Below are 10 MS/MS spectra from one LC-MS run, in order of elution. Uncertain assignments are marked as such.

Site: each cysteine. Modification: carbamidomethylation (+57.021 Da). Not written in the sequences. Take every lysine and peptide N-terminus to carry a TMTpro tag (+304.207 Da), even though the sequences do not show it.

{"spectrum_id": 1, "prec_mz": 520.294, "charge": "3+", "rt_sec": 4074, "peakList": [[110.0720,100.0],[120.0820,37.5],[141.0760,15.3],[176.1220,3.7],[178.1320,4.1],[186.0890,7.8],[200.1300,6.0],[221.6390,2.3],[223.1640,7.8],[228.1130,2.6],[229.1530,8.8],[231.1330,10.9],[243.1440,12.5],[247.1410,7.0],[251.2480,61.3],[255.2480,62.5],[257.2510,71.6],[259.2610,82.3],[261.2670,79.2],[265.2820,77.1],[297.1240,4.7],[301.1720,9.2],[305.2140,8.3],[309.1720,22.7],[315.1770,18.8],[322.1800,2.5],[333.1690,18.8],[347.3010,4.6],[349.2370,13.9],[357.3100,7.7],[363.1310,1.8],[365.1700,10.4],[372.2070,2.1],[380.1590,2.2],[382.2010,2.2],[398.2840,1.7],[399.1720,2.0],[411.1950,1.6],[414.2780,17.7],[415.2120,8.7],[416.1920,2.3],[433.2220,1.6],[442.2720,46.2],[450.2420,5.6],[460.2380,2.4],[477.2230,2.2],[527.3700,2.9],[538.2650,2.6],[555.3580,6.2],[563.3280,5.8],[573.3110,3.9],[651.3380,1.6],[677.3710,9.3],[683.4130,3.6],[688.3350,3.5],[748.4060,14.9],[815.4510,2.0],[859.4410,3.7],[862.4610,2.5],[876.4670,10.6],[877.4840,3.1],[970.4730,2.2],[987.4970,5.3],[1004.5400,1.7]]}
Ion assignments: {"110.07": "immonium H", "442.27": "b1", "120.08": "immonium F", "414.28": "a1", "748.41": "y6", "876.47": "y7", "677.37": "y5", "305.21": "cleaved tag", "555.36": "b2", "563.33": "y4", "450.24": "y3", "987.50": "y8-NH3", "859.44": "y7-NH3", "683.41": "b3", "221.64": "b1(2+)", "433.22": "y3-NH3"}
Potential peptides:
  HLQQANIQFR 90%
Molecular formula: C63[13C]7H112N20[15N]2O18; Precursor neutral mass: 1557.860 Da; Residues the ladder does not order: Q8-R10

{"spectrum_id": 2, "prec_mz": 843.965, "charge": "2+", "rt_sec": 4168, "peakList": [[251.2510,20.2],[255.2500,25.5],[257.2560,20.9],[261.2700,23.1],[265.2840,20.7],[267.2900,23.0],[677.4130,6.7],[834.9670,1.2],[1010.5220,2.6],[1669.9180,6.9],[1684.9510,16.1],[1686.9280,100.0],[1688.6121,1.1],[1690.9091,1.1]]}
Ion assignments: {"1686.93": "precursor", "677.41": "y3", "1010.52": "b7", "834.97": "precursor-H2O(2+)"}
Potential peptides:
  NAGTFSQPEK 60%
Precursor neutral mass: 1685.915 Da

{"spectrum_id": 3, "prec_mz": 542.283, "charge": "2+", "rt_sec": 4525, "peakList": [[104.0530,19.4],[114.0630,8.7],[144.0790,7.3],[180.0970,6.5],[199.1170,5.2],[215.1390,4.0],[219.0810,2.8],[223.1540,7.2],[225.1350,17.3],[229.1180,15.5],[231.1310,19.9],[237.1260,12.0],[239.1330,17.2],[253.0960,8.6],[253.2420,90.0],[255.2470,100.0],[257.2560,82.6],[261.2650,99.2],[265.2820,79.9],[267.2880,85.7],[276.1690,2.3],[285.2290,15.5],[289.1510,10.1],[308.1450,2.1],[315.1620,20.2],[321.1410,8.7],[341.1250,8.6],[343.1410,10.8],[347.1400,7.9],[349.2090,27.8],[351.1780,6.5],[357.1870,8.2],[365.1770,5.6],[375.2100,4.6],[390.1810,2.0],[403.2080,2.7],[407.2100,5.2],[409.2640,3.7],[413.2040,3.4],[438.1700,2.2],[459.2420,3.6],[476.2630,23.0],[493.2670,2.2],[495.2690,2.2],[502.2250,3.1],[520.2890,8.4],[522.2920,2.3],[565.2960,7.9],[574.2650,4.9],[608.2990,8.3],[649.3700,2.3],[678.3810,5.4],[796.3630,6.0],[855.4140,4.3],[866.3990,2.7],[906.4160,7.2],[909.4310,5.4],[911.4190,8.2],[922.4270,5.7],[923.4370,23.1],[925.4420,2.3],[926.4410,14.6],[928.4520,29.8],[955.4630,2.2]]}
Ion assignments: none made
Potential peptides: none found
Precursor neutral mass: 1082.551 Da

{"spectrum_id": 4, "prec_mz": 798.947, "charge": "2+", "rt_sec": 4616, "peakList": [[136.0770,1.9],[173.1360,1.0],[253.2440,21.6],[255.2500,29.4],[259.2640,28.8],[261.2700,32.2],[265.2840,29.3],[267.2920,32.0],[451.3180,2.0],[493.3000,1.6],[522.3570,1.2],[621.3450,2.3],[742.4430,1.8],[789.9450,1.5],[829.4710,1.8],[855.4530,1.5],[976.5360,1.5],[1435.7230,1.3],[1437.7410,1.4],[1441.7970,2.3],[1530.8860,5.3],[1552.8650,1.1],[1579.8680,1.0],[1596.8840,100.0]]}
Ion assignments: {"1596.88": "precursor", "621.35": "b3", "451.32": "y1", "136.08": "immonium Y", "829.47": "y5", "742.44": "y4", "493.30": "b2", "976.54": "y6", "789.95": "precursor-H2O(2+)", "855.45": "b5", "522.36": "y2"}
Potential peptides:
  STQFSGYAK 90%
Molecular formula: C60[13C]14H115N13[15N]4O21; Organism: Cricetulus griseus; Precursor neutral mass: 1595.879 Da; Residues the ladder does not order: S1-T2, G6-Y7

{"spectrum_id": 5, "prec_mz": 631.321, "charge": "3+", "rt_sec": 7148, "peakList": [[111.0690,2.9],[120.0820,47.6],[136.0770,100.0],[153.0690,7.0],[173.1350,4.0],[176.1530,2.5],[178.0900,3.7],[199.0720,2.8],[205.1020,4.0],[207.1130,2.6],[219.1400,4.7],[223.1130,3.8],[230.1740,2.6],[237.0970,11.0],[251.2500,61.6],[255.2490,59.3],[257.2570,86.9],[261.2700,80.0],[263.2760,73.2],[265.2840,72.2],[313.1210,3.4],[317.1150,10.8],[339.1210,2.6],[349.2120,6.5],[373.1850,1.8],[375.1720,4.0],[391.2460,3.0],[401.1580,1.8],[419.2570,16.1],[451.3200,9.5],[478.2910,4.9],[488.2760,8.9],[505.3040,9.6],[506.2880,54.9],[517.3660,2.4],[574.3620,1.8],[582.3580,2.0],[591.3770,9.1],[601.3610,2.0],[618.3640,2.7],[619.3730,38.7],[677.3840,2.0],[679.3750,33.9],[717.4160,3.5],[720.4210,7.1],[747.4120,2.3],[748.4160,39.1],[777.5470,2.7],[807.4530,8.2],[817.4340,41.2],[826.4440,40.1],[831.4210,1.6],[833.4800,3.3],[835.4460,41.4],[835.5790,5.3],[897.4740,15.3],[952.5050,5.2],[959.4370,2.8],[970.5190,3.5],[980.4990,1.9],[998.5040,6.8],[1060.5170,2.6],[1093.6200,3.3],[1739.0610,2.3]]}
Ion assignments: {"506.29": "b2", "120.08": "immonium F", "835.45": "b5", "817.43": "b5-H2O", "826.44": "y4", "748.42": "b4", "619.37": "b3", "679.38": "y3", "419.26": "b1", "897.47": "y5", "451.32": "y1", "591.38": "a3", "488.28": "b2-H2O", "807.45": "a5", "720.42": "a4", "478.29": "a2", "601.36": "b3-H2O", "582.36": "y2"}
Potential peptides:
  NSLESCAFN[Ammonia-loss]MK 75%
Precursor neutral mass: 1890.941 Da

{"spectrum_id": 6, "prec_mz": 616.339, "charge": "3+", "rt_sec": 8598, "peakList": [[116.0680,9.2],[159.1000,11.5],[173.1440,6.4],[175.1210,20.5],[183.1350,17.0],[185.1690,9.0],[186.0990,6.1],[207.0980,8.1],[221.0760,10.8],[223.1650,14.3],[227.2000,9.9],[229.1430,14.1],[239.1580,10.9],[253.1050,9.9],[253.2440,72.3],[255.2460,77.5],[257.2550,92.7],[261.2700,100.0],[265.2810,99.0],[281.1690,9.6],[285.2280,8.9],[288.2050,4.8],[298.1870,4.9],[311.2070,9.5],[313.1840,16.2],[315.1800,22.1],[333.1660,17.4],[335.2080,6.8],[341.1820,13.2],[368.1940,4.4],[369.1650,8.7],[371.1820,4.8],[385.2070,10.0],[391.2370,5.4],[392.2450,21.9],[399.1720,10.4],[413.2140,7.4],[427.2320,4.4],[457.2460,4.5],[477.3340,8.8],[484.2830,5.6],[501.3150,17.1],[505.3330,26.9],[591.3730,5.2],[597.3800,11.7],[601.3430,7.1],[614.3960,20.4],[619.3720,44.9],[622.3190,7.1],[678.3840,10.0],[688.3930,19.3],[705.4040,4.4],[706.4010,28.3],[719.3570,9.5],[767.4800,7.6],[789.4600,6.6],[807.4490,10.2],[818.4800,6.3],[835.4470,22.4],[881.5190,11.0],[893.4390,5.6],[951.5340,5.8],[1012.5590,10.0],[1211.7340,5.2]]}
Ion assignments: {"619.37": "b3", "706.40": "b4", "505.33": "b2", "835.45": "b5", "392.25": "b1", "175.12": "y1", "614.40": "y5", "688.39": "b4-H2O", "501.32": "y4", "597.38": "y5-NH3", "881.52": "y8", "399.17": "int(MD[Dehydrated]GI)", "807.45": "a5", "1012.56": "y9", "477.33": "a2", "767.48": "y7-NH3", "484.28": "y4-NH3", "591.37": "a3", "288.21": "y2"}
Potential peptides:
  SLNSEMD[Dehydrated]GILVNLR 90%
Molecular formula: C73[13C]7H136N20[15N]2O25S; Organism: Cricetulus griseus; Precursor neutral mass: 1845.995 Da; Residues the ladder does not order: D7-I9, V11-N12

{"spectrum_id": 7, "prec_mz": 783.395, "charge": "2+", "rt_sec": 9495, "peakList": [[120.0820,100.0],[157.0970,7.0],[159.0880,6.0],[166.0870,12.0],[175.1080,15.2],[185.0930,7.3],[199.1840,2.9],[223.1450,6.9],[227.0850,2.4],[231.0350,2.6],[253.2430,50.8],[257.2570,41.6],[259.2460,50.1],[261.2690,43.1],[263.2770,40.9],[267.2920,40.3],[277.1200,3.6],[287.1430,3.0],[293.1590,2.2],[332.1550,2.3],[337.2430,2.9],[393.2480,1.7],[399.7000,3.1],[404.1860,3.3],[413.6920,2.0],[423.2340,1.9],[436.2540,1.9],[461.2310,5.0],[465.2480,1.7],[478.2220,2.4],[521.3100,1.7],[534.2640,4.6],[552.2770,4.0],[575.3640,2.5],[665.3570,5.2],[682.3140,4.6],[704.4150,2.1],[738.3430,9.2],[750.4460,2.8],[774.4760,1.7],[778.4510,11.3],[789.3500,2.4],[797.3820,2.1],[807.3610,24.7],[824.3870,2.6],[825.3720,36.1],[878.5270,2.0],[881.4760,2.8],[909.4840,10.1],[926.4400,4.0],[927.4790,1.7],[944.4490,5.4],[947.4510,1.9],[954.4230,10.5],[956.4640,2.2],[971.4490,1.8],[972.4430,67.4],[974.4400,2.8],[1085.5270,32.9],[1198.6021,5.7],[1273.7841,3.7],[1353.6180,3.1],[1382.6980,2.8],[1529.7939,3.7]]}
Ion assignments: {"120.08": "immonium F", "972.44": "b6", "825.37": "b5", "1085.53": "b7", "807.36": "b5-H2O", "166.09": "y1", "954.42": "b6-H2O", "738.34": "b4", "1198.60": "b8", "944.45": "a6", "534.26": "b2-H2O", "552.28": "b2", "1382.70": "b10-H2O", "797.38": "a5", "465.25": "b1"}
Potential peptides:
  CSEGSFLLTTF 99%
Molecular formula: C64[13C]7H109N13[15N]2O22S; Precursor neutral mass: 1564.775 Da; Residues the ladder does not order: E3-G4

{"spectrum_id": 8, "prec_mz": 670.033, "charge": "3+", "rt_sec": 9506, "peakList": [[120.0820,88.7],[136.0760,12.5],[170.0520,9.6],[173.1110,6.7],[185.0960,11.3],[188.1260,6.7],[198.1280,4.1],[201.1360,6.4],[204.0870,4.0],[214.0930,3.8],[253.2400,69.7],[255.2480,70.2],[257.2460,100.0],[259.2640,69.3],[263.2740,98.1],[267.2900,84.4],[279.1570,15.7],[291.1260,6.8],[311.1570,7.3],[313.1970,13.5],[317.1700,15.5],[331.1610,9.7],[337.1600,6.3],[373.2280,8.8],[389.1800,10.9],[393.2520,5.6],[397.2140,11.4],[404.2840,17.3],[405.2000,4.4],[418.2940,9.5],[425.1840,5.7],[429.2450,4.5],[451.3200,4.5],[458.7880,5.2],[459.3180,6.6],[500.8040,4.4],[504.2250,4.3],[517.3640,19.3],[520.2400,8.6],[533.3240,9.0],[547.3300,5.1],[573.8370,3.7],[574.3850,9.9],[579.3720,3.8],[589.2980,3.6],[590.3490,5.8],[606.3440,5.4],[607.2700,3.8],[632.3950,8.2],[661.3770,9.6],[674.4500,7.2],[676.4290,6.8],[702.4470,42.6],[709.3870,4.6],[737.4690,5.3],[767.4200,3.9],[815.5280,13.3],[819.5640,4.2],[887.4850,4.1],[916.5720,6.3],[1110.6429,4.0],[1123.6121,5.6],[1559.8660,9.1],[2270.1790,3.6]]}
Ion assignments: {"120.08": "immonium F", "702.45": "b4", "517.36": "b2", "404.28": "b1", "815.53": "b5", "574.39": "b3", "520.24": "y4", "674.45": "a4", "916.57": "b6", "607.27": "y5"}
Potential peptides:
  VLGQLTETGVVSPEQF 95%
Molecular formula: C84[13C]7H147N19[15N]2O29; Organism: Cricetulus griseus; Precursor neutral mass: 2007.077 Da; Residues the ladder does not order: E7-V11, P13-F16

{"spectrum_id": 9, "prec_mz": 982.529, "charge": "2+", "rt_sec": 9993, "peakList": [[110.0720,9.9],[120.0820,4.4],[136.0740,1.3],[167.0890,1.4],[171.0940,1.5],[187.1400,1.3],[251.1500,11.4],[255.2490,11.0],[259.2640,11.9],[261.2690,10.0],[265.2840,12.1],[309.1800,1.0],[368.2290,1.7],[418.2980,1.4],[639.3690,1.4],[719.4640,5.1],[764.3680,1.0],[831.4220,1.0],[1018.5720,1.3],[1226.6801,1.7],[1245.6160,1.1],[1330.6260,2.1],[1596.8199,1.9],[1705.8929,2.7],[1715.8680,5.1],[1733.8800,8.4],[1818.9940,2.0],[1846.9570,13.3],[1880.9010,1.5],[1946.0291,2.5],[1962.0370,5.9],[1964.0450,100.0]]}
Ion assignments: {"1964.05": "precursor", "1846.96": "b14", "110.07": "immonium H", "1733.88": "b13", "719.46": "b4", "1715.87": "b13-H2O", "120.08": "immonium F", "1705.89": "a13", "1596.82": "b12", "368.23": "y3", "418.30": "b1", "1018.57": "b7"}
Potential peptides:
  LSTLPSDFCGLTHLV 85%
Molecular formula: C82[13C]7H143N19[15N]2O26S; Precursor neutral mass: 1963.043 Da; Residues the ladder does not order: S2-L4, P5-D7, F8-T12

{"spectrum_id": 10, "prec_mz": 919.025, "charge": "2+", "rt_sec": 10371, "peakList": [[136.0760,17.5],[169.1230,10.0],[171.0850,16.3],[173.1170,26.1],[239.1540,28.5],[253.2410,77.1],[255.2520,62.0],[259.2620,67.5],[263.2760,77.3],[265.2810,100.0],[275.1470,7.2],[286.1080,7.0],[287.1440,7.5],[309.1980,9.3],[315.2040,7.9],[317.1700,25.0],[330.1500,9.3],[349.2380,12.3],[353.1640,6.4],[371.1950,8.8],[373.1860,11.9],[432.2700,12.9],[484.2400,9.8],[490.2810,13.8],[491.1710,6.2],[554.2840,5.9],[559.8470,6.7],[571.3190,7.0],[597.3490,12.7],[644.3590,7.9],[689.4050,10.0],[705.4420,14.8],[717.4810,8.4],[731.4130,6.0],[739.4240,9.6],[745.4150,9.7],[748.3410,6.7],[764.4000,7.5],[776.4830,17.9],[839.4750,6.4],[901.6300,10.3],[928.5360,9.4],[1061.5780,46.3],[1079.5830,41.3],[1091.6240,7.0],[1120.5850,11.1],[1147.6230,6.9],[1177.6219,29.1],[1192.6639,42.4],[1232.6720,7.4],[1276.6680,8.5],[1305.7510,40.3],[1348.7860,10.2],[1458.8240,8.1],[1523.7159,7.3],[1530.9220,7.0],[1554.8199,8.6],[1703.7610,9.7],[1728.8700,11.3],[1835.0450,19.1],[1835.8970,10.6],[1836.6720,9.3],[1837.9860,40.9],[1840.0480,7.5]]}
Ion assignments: {"1061.58": "y10", "1192.66": "b9", "1079.58": "b8", "1305.75": "b10", "776.48": "b5", "705.44": "b4"}
Potential peptides:
  LSTVASTDILATVLE 60%
Precursor neutral mass: 1836.035 Da

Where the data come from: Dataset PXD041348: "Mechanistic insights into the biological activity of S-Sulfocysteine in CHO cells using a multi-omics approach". The sample originates from Cricetulus griseus. The study examines how S-sulfocysteine, a cysteine derivative used in feeds, is taken up and metabolized by antibody-producing CHO-K1 GS cells during a fed-batch process. Cells fed cysteine or S-sulfocysteine were sampled over culture days for metabolomics and TMT-based proteomics. These runs are high-pH fractions of one TMT-multiplexed day-10 proteome sample. Experimental condition: run type: fraction series; strain: CHO-K1 GS; material: cells; extract: tryptic peptides, high pH reversed-phase fraction; fraction: fraction 3. The digesting enzyme was trypsin. Measurements were performed with timsTOF Pro as the instrument.